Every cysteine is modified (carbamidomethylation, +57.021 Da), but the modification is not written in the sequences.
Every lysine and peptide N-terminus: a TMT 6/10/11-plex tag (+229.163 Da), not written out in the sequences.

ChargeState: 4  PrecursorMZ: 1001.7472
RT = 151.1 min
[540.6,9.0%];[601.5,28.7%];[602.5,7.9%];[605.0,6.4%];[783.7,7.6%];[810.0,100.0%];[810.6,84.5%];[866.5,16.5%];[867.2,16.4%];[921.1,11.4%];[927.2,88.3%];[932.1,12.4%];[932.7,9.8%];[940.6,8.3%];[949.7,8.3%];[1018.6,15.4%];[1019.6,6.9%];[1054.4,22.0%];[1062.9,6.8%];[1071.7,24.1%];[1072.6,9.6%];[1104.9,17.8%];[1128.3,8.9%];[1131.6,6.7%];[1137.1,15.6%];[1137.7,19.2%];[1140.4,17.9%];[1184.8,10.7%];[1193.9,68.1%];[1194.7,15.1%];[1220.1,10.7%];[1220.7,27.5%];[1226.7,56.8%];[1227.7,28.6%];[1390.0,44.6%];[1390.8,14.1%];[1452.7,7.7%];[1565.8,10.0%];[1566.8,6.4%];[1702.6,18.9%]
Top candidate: PQLSGGGGGGGGDPELCATDEMIPFKDEGDPQK (prob. 90%)
PTMs: only the fixed ones
Formula: C162[13C]12H274N41[15N]3O59S2
Calculated mass: 4002.9548 Da
Precursor mass error: +1.2 ppm
Matched intensity: 69%
Source protein: Lymphoid enhancer-binding factor 1 (LEF1, Q9UJU2)
Residues: 2-34
Neutral mass: 4002.960 Da
Order taken from the database: P1-G9, G10-D13, P14-E15, D20-E21, P24-D30, P31-K33
Assignments: 601.5: y3; 602.5: y3 isotope; 783.7: b16 2+; 810.0: y10 2+; 866.5: b8-NH3 or y11 2+; 927.2: y20 3+; 932.1: y12 2+; 940.6: b9; 949.7: b19 2+; 1071.7: b21 2+; 1104.9: y15 2+; 1128.3: b22-H2O 2+; 1137.1: b22 2+; 1140.4: y16 2+; 1184.8: b23-H2O 2+; 1193.9: b23 2+; 1220.1: y17 2+; 1226.7: b13; 1227.7: b13 isotope; 1390.0: y20 2+; 1452.7: b15; 1565.8: b16; 1566.8: b16 isotope; 1702.6: b30 2+

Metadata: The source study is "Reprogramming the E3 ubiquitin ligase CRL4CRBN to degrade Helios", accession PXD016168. Sample organism: Homo sapiens. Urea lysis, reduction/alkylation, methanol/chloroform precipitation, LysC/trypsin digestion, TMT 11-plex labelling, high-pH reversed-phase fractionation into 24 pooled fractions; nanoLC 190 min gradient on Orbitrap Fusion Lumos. Sample details: run type: fraction series; strain: Jurkat; material: cells; health: T-cell acute lymphoblastic leukemia cell line; time: 4 hours; tmt channels: vehicle (DMSO) x3, ALV1 1 µM, ALV2 1 µM; fraction: 15. Enzyme: trypsin. Instrument: Orbitrap Fusion Lumos; fragmentation: CID. Fragments were measured at unit resolution, so match them within 0.5 m/z.